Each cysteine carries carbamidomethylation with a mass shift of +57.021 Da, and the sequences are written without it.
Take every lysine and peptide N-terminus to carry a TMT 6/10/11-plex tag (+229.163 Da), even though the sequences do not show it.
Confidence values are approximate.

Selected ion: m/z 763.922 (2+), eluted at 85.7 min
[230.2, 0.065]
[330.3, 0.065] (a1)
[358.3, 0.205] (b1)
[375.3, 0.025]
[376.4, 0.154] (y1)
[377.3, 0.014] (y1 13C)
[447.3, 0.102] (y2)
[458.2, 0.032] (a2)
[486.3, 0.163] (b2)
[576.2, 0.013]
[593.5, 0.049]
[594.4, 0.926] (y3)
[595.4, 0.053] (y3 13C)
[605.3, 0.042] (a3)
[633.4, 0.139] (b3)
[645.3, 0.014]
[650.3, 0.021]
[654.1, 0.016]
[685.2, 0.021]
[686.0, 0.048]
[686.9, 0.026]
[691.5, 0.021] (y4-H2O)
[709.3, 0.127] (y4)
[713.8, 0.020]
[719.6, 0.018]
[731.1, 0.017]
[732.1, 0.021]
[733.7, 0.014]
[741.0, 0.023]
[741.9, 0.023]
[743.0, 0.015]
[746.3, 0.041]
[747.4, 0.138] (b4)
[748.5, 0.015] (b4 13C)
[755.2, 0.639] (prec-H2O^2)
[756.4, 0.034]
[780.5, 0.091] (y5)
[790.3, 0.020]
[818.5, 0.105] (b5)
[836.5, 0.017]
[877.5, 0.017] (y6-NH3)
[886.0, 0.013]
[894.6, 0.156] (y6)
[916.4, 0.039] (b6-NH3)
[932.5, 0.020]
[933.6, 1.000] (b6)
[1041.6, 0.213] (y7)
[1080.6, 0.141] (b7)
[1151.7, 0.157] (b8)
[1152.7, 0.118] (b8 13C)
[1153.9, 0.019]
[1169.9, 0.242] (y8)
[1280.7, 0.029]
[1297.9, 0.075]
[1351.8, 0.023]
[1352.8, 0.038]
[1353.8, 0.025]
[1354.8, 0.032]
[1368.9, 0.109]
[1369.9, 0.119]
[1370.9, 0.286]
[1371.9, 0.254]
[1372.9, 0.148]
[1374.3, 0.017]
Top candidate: QQFNADFAK
Conf.: very strong, 99%
Other candidates: none in contention
Modified residues: only the fixed ones
Formula: C64[13C]8H109N15[15N]2O19
Intensity explained: 74%
Bond coverage: 8 of 8
Protein's organism: Paratrimastix pyriformis
Observed mass: 1525.829 Da
Order taken from the database: none

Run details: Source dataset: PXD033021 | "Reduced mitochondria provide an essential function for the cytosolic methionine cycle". Origin (species): Paratrimastix pyriformis. Sample conditions: material: cells; tmt channels: differential centrifugation subcellular fractions (LOPIT). The peptides come from proteins digested with trypsin. Acquired on Orbitrap Fusion with CID. The fragment scans are low resolution (about ±0.5 m/z).